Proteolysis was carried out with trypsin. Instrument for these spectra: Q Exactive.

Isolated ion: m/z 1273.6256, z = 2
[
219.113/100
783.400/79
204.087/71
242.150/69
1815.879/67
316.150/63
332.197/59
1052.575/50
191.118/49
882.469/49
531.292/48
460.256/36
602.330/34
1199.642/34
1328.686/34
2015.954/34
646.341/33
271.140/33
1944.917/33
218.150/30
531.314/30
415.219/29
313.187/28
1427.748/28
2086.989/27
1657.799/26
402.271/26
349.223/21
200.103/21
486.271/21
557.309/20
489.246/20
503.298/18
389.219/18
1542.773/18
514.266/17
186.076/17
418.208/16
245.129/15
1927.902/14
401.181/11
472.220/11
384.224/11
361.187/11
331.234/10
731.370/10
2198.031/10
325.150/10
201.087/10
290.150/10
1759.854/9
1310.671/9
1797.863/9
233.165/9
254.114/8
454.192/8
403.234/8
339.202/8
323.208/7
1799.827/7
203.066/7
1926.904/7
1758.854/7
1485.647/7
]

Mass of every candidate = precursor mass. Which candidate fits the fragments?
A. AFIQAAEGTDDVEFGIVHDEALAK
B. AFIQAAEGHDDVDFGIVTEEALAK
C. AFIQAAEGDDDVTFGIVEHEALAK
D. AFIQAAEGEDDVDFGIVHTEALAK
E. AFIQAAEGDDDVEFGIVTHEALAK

AFIQAAEGTDDVEFGIVHDEALAK, candidate A.

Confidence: 99%
Matched peaks:
m/z 219.113: b2
m/z 783.400: y7
m/z 242.150: int(IQ)
m/z 1815.879: y17
m/z 332.197: b3
m/z 1052.575: y10
m/z 191.118: a2
m/z 882.469: y8
m/z 531.292: b5
m/z 460.256: b4
m/z 602.330: b6
m/z 1199.642: y11
m/z 1328.686: y12
m/z 646.341: y6
m/z 271.140: int(QAA)
m/z 1944.917: y18
m/z 218.150: y2
m/z 531.314: y5
m/z 313.187: int(IQA)
m/z 1427.748: y13
m/z 2086.989: y20
m/z 1657.799: y15
m/z 402.271: y4
m/z 200.103: int(QA)
m/z 503.298: a5
m/z 389.219: int(FIQ)
m/z 1542.773: y14
m/z 514.266: b5-NH3
m/z 1927.902: y18-NH3
m/z 384.224: int(IQAA)
m/z 331.234: y3
m/z 731.370: b7
m/z 201.087: int(AE)
m/z 1759.854: y16 M+1
m/z 1310.671: y12-H2O
m/z 1797.863: y17-H2O
m/z 1926.904: y18-H2O
m/z 1758.854: y16